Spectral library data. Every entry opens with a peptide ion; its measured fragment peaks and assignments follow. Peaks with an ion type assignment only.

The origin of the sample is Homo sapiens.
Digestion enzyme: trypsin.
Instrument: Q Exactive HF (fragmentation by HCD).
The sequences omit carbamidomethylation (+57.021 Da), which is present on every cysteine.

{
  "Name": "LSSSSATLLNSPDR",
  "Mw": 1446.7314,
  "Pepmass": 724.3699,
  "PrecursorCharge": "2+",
  "mz_values": [175.1187, 201.1234, 270.1426, 387.1959, 474.2309, 588.2718, 701.3560, 814.4376, 915.4947, 986.5284, 1073.5504, 1160.5907, 1334.6334],
  "intensity_values": [48, 42, 18, 15, 43, 55, 87, 52, 100, 84, 67, 16, 17],
  "assignment": ["y1", "b2", "b3-H2O", "y3", "y4", "y5", "y6", "y7", "y8", "y9", "y10", "y11", "y13"]
}
How sure: high, 99%